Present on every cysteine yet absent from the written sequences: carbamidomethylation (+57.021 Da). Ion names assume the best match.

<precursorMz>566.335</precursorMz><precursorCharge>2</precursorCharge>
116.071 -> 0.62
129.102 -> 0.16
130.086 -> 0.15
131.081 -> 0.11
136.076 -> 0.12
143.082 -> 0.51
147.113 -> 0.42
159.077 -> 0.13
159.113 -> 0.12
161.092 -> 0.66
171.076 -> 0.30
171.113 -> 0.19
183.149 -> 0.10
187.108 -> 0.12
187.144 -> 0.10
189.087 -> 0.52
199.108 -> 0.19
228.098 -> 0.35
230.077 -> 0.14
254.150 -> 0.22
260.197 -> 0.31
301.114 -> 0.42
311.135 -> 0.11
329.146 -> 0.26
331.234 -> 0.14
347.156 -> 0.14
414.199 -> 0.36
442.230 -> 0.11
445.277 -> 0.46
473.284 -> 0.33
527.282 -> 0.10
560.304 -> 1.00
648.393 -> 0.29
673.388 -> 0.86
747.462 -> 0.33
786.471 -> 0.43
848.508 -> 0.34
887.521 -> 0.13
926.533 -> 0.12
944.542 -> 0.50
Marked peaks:
147.113 → y_1 +K
260.197 → y_2 +L
648.393 → y_6
747.462 → y_7 +V
848.508 → y_8 +T
473.284 → y_9(2+) +P
187.108 → b_2 +VS
129.102 → y_1-H2O
130.086 → y_1-NH3
159.113 → a_2
Best hit: VSPTVTSTVLK
Confidence: 99%
Modifications: none | Calculated mass: 1130.6547 Da | Bonds covered: 6 of 10 | Order not shown by the fragments: V1-S2, T6-V9

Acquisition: The sample was digested using trypsin. Acquired on Q Exactive.